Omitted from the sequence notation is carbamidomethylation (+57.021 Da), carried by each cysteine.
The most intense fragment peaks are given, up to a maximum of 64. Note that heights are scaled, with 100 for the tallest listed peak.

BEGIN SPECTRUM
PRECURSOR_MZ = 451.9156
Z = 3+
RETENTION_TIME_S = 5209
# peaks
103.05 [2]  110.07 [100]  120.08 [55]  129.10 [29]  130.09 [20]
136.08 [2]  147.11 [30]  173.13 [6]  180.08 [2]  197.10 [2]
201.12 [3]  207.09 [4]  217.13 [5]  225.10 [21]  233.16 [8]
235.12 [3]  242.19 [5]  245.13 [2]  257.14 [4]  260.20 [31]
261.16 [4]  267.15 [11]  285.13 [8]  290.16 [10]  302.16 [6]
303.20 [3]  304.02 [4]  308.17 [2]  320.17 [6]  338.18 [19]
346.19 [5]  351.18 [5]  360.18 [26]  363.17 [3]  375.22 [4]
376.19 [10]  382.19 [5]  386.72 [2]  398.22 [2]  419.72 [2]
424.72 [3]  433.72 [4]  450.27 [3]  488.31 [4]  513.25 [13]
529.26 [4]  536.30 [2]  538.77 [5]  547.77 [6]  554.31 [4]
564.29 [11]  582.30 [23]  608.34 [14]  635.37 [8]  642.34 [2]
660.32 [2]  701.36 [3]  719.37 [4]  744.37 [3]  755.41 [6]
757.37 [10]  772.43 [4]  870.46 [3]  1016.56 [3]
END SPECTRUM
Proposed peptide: HSIPFHFIDLK
Confidence in the match: 0.99
Chemical formula: C66H96N16O15; Share of listed intensity explained: 86%; Protein: ArsC family arsenate reductase (HCBAA847_0975, A0AAI8MMA2); Location: 24-34; Species: Helicobacter cinaedi; Residues whose order the peaks leave open: H1-S2, P4-F5
Fragment matches:
| m/z | ion |
|---|---|
| 147.11 | y1 |
| 260.20 | y2 |
| 375.22 | y3 |
| 488.31 | y4 |
| 635.37 | y5 |
| 772.43 | y6 |
| 386.72 | y6 2+ |
| 1016.56 | y8 |
| 225.10 | b2 |
| 338.18 | b3 |
| 582.30 | b5 |
| 719.37 | b6 |
| 360.18 | b6 2+ |
| 433.72 | b7 2+ |
| 547.77 | b9 2+ |
| 129.10 | y1-H2O |
| 130.09 | y1-NH3 |
| 242.19 | y2-H2O |
| 755.41 | y6-NH3 |
| 207.09 | b2-H2O |
| 320.17 | b3-H2O |
| 564.29 | b5-H2O |
| 701.36 | b6-H2O |
| 351.18 | b6-H2O 2+ |
| 424.72 | b7-H2O 2+ |
| 538.77 | b9-H2O 2+ |
| 197.10 | a2 |
| 554.31 | a5 |
| 173.13 | int(SI-CO) |
| 201.12 | int(SI) |
| 217.13 | int(PF-CO) |
| 233.16 | int(FI-CO) |
| 245.13 | int(PF) |
| 257.14 | int(FH-CO) |
| 261.16 | int(FI) |
| 285.13 | int(FH) |
| 376.19 | int(FID) |
| 382.19 | int(PFH) |
| 513.25 | int(HFID) |
| 529.26 | int(PFHF) |
| 642.34 | int(PFHFI) |
| 757.37 | int(PFHFID) |
| 110.07 | Imm-H |
| 120.08 | Imm-F |

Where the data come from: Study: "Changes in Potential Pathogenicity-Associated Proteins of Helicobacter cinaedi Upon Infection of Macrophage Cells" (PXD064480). The sample comes from Helicobacter cinaedi CCUG 18818 = ATCC BAA-847. Proteome of Helicobacter cinaedi strain BAA-847 was profiled under standard culture conditions and after 24 h infection of M1-type macrophages derived from donor blood, to find proteins linked to pathogenicity and foam cell formation. The proteins underwent trypsin digestion. Instrument used: Q Exactive HF.